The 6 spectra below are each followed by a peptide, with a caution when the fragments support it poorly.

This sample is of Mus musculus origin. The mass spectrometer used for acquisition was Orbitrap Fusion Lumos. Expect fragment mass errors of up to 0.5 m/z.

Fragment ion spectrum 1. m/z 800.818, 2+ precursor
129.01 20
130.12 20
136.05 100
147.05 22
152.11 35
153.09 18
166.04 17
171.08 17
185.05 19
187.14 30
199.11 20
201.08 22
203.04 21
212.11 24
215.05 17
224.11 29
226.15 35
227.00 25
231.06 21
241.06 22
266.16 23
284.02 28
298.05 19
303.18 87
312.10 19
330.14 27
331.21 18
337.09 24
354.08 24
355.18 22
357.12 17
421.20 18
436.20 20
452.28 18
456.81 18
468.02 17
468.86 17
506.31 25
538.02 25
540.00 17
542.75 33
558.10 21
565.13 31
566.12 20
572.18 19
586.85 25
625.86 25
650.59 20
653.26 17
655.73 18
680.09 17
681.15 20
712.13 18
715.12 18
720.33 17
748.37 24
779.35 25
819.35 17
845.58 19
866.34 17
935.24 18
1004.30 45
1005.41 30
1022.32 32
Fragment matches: 303.18 -> y2 +QR, 565.13 -> y4 +FD, 680.09 -> y5 +D, 779.35 -> y6 +V, 866.34 -> y7 +S, 215.05 -> b2 +LT, 1022.32 -> y9-H3PO4, 284.02 -> b3-H3PO4, 187.14 -> a2, 354.08 -> a3
Suggested sequence: LTS[Phospho]VSS[Phospho]SVDFDQR, 50%; or LTS[Phospho]VS[Phospho]SSVDFDQR, 20%; or LTS[Phospho]VSSS[Phospho]VDFDQR, 10%; or LTSVS[Phospho]S[Phospho]SVDFDQR, 10%
From protein: Mechanosensitive cation channel TMEM63B (Tmem63b, Q3TWI9) | Neutral mass: 1599.621 Da

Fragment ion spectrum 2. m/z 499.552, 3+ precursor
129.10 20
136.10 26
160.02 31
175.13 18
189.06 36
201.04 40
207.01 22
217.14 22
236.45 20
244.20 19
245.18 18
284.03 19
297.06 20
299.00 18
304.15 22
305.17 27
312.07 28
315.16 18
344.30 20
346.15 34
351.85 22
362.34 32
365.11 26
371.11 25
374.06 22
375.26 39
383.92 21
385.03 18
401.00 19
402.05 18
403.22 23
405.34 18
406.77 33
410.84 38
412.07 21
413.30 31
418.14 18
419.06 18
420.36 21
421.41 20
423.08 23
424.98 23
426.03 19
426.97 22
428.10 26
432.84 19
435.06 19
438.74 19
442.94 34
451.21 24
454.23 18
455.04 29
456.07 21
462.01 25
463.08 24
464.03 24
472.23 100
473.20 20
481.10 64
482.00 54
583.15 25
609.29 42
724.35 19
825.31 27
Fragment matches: 175.13 -> y1 +R, 375.26 -> y3 +VT, 472.23 -> y4 +P, 609.29 -> y5 +H, 724.35 -> y6 +D, 825.31 -> y7 +T, 413.30 -> y7++, 315.16 -> b2 +S[Phospho]F, 454.23 -> y4-H2O, 217.14 -> b2-H3PO4, 297.06 -> b2-H2O, 346.15 -> b3-H3PO4, 473.20 -> y4 13C
Suggested sequence: S[Phospho]FEDLTDHPVTR, 99%
PTMs: phosphorylation on S1 | From protein: Disintegrin and metalloproteinase domain-containing protein 17 (Adam17, Q9Z0F8) | Neutral mass: 1495.634 Da

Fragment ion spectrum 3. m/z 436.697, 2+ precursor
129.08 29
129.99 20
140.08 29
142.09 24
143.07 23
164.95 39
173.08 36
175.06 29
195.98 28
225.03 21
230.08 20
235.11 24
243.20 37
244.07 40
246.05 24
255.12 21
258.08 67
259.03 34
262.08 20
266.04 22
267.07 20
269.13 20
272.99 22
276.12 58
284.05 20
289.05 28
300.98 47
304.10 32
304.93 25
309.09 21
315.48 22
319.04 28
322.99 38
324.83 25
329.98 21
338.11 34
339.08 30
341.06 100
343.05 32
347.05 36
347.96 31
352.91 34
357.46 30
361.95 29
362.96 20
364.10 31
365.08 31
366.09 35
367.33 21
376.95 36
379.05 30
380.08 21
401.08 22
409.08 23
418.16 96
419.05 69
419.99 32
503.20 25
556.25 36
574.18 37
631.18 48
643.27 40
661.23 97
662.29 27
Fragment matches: 175.06 -> y1 +R, 276.12 -> y2 +T, 347.05 -> y3 +A, 503.20 -> y5-H3PO4, 661.23 -> y7-H3PO4, 173.08 -> a2, 244.07 -> a3, 662.29 -> y7-H3PO4 13C
Suggested sequence: ISAS[Phospho]SATR, 60%; or IS[Phospho]ASSATR, 20%; or ISASS[Phospho]ATR, 15%
From protein: Paxillin (Pxn, Q8VI36) | Neutral mass: 871.379 Da

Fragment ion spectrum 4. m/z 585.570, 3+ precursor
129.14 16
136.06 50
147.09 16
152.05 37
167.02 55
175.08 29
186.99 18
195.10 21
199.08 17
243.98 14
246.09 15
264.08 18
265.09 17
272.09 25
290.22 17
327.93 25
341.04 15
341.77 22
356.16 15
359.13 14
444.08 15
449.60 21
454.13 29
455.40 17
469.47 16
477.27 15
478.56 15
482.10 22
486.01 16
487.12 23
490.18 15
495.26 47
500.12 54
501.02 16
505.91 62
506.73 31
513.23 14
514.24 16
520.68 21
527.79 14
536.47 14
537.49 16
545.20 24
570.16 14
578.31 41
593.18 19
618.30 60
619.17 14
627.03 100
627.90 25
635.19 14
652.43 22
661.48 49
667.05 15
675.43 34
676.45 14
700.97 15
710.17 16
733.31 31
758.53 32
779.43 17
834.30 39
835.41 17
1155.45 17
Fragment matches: 175.08 -> y1 +R, 246.09 -> y2 +A, 359.13 -> y3 +L, 490.18 -> y4 +M, 618.30 -> y6 +GA, 733.31 -> y7 +D, 834.30 -> y8 +T, 1155.45 -> y11 +PSH, 578.31 -> y11++, 627.03 -> y12++ +P, 758.53 -> y14++ +PS[Phospho], 661.48 -> y13-H3PO4++, 520.68 -> y10-H2O++ or b10-H3PO4++, 710.17 -> y13++ or y14-H3PO4++, 619.17 -> y6 13C, 835.41 -> y8 13C
Suggested sequence: AS[Phospho]PS[Phospho]PPSHTDGAMLAR, 98%
PTMs: phosphorylation on S2 and phosphorylation on S4 | From protein: Serine/threonine-protein kinase ULK1 (Ulk1, O70405) | Neutral mass: 1753.688 Da

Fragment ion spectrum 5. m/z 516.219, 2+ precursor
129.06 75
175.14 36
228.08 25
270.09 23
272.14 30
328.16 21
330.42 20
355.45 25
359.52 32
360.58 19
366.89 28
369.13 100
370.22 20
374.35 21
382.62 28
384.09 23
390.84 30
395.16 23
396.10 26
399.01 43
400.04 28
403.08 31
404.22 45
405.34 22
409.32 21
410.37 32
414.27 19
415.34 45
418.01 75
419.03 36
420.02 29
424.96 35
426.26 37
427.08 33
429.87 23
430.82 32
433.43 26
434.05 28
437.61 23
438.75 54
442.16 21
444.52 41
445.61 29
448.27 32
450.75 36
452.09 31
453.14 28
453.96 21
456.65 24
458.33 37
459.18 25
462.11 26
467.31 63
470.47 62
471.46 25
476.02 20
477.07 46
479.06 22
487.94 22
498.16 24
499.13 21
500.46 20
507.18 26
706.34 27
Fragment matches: 175.14 -> y1 +R, 272.14 -> y2 +P, 369.13 -> y3 +P, 228.08 -> b2 +VK, 706.34 -> y6-H3PO4, 384.09 -> b4-H3PO4, 467.31 -> precursor-H3PO4++, 507.18 -> precursor-H2O++, 370.22 -> y3 13C
Suggested sequence: VKSS[Phospho]T[Phospho]PPR, 40%; or VKS[Phospho]ST[Phospho]PPR, 40%; or VKS[Phospho]S[Phospho]TPPR, 20%
From protein: Serine/arginine repetitive matrix protein 2 (Srrm2, Q8BTI8) | Neutral mass: 1030.423 Da

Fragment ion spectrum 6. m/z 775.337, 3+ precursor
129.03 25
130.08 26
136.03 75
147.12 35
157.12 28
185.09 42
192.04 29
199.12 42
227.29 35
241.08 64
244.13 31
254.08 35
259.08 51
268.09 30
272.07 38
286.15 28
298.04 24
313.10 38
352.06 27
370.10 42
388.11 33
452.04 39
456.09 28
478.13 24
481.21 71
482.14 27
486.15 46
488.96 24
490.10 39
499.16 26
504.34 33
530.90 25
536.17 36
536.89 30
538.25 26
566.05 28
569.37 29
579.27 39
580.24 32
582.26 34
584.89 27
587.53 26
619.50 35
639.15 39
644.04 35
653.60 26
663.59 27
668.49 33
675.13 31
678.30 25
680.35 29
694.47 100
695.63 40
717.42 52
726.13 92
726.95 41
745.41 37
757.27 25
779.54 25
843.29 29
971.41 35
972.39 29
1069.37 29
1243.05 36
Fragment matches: 147.12 -> y1 +K, 244.13 -> y2 +P, 579.27 -> y5 +PAS[Phospho], 680.35 -> y6 +T, 843.29 -> y7 +Y, 1069.37 -> y9 +PE, 584.89 -> b11++, 129.03 -> y1-H2O, 130.08 -> y1-NH3, 313.10 -> y3-H3PO4, 157.12 -> y3-H3PO4++, 481.21 -> y5-H3PO4, 582.26 -> y6-H3PO4, 745.41 -> y7-H3PO4, 971.41 -> y9-H3PO4, 619.50 -> b12-H2O++, 136.03 -> immonium Y
Suggested sequence: YTPTSPSYSPSSPEYTPAS[Phospho]PK, 99%
PTMs: phosphorylation on S19 | From protein: DNA-directed RNA polymerase II subunit RPB1 (Polr2a, P08775) | Neutral mass: 2322.989 Da